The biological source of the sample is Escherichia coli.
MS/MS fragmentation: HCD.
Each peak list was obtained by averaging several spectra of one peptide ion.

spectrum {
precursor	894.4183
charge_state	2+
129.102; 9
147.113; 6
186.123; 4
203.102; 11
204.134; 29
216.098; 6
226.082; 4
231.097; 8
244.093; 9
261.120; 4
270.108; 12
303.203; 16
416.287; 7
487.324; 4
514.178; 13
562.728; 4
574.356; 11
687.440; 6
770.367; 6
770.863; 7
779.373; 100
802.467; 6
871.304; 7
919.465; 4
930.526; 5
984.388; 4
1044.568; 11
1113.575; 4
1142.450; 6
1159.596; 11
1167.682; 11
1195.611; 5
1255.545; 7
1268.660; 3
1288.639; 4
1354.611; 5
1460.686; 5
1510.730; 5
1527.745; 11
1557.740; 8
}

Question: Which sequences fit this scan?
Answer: TEPGDEN(deam)NQDISALVGK
Estimated confidence: 0.90
Other candidates: TEPGDENN(deam)QDISALVGK [0.05]

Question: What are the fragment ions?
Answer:
y1-18: 129.102
y1: 147.113
y2-18: 186.123
a2: 203.102
y2: 204.134
int(QD-28): 216.098
b2: 231.097
int(QD): 244.093
int(PGD): 270.108
y3: 303.203
y4: 416.287
y5: 487.324
int(PGDEN(deam)): 514.178
y6: 574.356
y7: 687.440
y15-18^2: 770.367
y15-17^2: 770.863
y15^2: 779.373
y8: 802.467
y9: 930.526
y10: 1044.568
y11: 1159.596
y12: 1288.639
y14: 1460.686
y15: 1557.740

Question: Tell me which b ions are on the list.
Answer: b2.

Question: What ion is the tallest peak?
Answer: The identity of the m/z 779.373 peak is y15^2: the last 15 residues (PGDENNQDISALVGK), charge 2+.